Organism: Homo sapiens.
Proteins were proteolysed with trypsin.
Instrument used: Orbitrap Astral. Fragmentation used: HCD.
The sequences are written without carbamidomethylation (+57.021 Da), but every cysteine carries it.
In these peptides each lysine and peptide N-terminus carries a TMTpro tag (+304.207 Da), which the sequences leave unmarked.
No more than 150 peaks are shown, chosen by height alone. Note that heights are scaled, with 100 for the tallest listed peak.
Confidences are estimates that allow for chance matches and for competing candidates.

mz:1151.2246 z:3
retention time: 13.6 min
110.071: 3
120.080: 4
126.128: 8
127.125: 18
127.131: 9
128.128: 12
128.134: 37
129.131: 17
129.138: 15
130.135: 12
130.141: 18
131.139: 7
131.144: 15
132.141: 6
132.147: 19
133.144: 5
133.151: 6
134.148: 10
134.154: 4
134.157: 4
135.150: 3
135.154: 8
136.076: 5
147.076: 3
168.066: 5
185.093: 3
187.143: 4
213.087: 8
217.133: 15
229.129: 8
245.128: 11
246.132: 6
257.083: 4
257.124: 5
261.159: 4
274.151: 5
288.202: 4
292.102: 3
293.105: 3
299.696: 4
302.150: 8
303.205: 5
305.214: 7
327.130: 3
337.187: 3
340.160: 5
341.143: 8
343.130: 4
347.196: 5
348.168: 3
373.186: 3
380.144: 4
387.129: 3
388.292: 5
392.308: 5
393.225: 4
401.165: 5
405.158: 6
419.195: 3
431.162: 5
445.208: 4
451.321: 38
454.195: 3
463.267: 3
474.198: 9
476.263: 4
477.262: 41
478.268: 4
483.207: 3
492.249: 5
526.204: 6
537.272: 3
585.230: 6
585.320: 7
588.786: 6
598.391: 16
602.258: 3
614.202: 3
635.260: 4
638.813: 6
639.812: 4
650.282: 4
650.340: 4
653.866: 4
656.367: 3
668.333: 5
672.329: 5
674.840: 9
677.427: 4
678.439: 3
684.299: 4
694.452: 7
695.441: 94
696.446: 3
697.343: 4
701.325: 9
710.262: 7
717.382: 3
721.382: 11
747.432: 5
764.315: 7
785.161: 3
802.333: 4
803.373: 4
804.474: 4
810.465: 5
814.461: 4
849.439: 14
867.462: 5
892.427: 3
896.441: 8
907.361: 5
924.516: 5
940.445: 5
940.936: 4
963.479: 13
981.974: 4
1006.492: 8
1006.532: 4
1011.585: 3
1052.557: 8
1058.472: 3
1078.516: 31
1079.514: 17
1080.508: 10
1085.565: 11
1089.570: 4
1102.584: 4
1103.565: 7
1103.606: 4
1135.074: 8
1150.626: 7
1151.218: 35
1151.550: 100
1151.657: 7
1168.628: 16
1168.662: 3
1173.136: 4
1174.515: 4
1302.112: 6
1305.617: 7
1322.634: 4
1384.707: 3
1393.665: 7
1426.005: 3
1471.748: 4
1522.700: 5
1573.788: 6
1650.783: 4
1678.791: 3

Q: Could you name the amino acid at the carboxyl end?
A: K (lysine).

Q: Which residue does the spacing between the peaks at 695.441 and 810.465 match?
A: Delta = 115.024; match: aspartate (D) (residue mass 115.027).

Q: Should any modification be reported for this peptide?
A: No modifications to list.

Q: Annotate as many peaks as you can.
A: 120.080 imm F, 126.128 reporter, 127.125 reporter, 127.131 reporter, 128.128 reporter, 128.134 reporter, 129.131 reporter, 129.138 reporter, 130.135 reporter, 130.141 reporter, 131.139 reporter, 131.144 reporter, 132.141 reporter, 132.147 reporter, 133.144 reporter, 133.151 reporter, 134.148 reporter, 134.154 reporter, 134.157 reporter, 135.150 reporter, 135.154 reporter, 185.093 int. DP-CO, 213.087 int. DP, 217.133 int. PF-CO, 229.129 int. QQ-CO, 245.128 int. PF, 257.124 int. QQ, 299.696 y2 2+, 302.150 int. PFG, 305.214 cleaved tag, 327.130 int. NDP, 373.186 int. PFQ, 401.165 int. STDP, 405.158 int. TSTD, 445.208 int. PFAE, 451.321 y1, 474.198 int. NDPF, 477.262 b2, 478.268 b2 M+1, 598.391 y2, 602.258 int. PFQND, 677.427 y3-H2O, 695.441 y3, 696.446 y3 M+1, 701.325 int. PFAEQQ, 721.382 b4, 810.465 y4, 849.439 b5, 892.427 y14-H2O 2+, 924.516 y6, 963.479 b6, 1078.516 b7, 1079.514 b7 M+1, 1080.508 b7 M+2, 1151.218 prec 3+, 1151.550 prec 3+ M+1, 1168.628 y8, 1302.112 y21 2+, 1305.617 b9-NH3, 1322.634 b9, 1384.707 y10, 1393.665 b10, 1471.748 y11, 1522.700 b11, 1650.783 b12

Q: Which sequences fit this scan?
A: {"GDPFQNDPFAEQQTTSTDPFGGDPFK": "confident"}

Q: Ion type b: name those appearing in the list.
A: b2, b4, b5, b6, b7, b9, b10, b11 and b12.

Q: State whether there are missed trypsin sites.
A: No missed cleavages.

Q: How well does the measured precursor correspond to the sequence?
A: Using the theoretical m/z of 1151.2240, one obtains an error of +0.5 ppm.

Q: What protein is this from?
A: Epidermal growth factor receptor substrate 15-like 1 (EPS15L1, Q9UBC2), residues 639 to 664.